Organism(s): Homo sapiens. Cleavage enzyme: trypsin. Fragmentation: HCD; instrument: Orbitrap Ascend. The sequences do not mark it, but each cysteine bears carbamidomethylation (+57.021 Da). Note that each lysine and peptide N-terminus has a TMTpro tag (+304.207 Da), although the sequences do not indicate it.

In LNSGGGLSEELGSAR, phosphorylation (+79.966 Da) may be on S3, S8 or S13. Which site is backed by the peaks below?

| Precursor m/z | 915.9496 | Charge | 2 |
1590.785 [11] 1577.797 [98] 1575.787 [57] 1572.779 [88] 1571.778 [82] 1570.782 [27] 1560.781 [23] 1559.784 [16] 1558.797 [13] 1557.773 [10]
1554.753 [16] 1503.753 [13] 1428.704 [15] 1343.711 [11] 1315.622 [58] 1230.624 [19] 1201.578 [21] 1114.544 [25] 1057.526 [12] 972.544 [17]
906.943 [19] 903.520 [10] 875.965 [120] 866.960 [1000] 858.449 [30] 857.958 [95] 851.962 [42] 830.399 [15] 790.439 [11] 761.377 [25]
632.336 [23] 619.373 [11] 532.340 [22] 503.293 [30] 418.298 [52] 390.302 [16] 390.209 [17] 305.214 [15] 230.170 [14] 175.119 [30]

Agreement with b(3) at 619.373, b(6) at 790.439 and b(7) at 903.520 is found for S8 but not for S3. On the basis of y(5) at 503.293, y(6) at 632.336 and y(7) at 761.377, the site that fits is S8, not S13. S8 is the site: LNSGGGLS(ph)EELGSAR.

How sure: 0.99
Peak identities: y(1) (175.119), y(4) (390.209), y(5) (503.293), y(6) (632.336), y(7) (761.377), b(1) (418.298), b(2) (532.340), b(3) (619.373), b(6) (790.439), b(7) (903.520), y(8)-H3PO4 (830.399), y(11)-H3PO4 (1057.526), y(12)-H3PO4 (1114.544), y(13)-H3PO4 (1201.578), y(14)-H3PO4 (1315.622), b(8)-H3PO4 (972.544), b(10)-H3PO4 (1230.624), b(11)-H3PO4 (1343.711), b(14)-H3PO4 (1558.797), a(1) (390.302), precursor-H3PO4^2 (866.960), precursor-H2O^2 (906.943), cleaved tag (305.214)